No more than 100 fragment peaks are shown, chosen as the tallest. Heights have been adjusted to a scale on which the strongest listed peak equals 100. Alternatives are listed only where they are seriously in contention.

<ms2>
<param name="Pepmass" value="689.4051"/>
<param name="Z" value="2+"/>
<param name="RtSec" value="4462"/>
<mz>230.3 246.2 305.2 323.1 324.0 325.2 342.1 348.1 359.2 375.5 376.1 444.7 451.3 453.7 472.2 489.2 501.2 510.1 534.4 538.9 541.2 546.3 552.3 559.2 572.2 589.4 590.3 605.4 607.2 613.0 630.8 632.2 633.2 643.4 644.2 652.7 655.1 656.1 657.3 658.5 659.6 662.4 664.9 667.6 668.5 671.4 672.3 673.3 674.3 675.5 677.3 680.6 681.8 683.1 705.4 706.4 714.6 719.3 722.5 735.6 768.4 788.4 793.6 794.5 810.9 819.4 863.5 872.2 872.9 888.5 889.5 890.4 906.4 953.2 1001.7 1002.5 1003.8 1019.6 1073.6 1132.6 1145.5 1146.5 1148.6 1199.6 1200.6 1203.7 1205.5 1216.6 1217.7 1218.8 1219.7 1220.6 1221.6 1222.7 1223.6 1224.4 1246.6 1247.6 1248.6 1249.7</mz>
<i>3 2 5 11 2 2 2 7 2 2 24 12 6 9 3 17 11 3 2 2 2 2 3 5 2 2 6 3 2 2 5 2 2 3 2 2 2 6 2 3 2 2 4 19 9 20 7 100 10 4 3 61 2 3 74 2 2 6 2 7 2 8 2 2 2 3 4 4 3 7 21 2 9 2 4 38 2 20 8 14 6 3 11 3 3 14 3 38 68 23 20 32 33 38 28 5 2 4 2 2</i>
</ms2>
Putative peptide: [TMTpro]-ALTDNSLIAR
Estimated confidence: near certain
Competing matches: none in contention
Chemical formula: C53[13C]7H105N15[15N]2O19
Monoisotopic mass: 1376.7948 Da
Mass error: +0.6 ppm
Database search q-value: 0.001
Protein match: Large ribosomal subunit protein uL30 (Rpl7, P14148)
Taxon: Mus musculus
Precursor neutral mass: 1376.796 Da
Termini: one end was not made by the enzyme
Stretches of unproven order: none
Assigned peaks: {"y2": 246.2, "a1": 348.1, "y3": 359.2, "b1": 376.1, "y4": 472.2, "b2": 489.2, "b3": 590.3, "y6": 673.3, "y6 iso1": 674.3, "a4": 677.3, "precursor-H2O^2": 680.6, "b4": 705.4, "b4 iso1": 706.4, "y7": 788.4, "b5": 819.4, "b6-H2O": 888.5, "y8": 889.5, "y8 iso1": 890.4, "b6": 906.4, "y9": 1002.5, "b7": 1019.6, "b8": 1132.6, "b9": 1203.7}

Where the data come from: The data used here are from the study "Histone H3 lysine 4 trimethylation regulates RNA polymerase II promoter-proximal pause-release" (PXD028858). Sample species: Mus musculus. Recorded for this sample: strain: E14 embryonic stem cells, DPY30-mAID; material: cells; extract: immunoprecipitate; mixed conditions: vehicle (DMSO) 0 h and auxin 8 h; anti-RNA polymerase II and IgG control pull-downs. Protease used: trypsin. For these measurements the instrument was Orbitrap Fusion Lumos and fragmentation was done by CID. Fragment masses are of low resolution, good to about 0.5 m/z.